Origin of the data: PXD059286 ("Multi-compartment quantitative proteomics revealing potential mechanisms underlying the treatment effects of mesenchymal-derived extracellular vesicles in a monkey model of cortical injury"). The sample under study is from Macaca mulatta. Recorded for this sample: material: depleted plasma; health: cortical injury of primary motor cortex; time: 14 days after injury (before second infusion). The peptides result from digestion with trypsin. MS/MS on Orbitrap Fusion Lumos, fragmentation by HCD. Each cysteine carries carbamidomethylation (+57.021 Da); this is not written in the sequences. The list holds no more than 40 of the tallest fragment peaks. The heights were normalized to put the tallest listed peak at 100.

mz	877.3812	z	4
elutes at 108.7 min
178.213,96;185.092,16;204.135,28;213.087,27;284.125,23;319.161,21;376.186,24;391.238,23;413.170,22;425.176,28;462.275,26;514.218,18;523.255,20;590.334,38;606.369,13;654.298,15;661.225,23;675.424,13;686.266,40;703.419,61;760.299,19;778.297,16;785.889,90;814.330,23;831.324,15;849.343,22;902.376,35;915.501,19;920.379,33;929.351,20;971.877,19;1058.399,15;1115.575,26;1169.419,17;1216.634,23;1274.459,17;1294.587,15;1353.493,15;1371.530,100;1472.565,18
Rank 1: CSGTEGSVAAPPPVAQLPDAETPSEEDCMFGN(deam)GK
Estimated probability: 0.90
Next best: -
Mods: deamidation on N32; Formula: C145H224N38O57S3; Calculated mass: 3505.4960 Da; Precursor error: -0.1 ppm; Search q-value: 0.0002; Species: Macaca mulatta
Peak assignments:
1371.530,y12
686.266,y12^2+
590.334,int(PPPVAQ)
902.376,b10-H2O
920.379,b10
204.135,y2
213.087,int(PD)
462.275,int(PPPVA)
376.186,y4
284.125,int(PDA)
661.225,b7-H2O
814.330,y7
391.238,int(PPPV)
849.343,b9
413.170,int(PDAE)
319.161,y3
929.351,y8
523.255,y5
760.299,b8-H2O
514.218,int(PDAET)
1472.565,y13
1274.459,y11
1169.419,y10-H2O
185.092,int(PS)
778.297,b8
654.298,y6
831.324,b9-H2O
1353.493,y12-H2O
1058.399,y9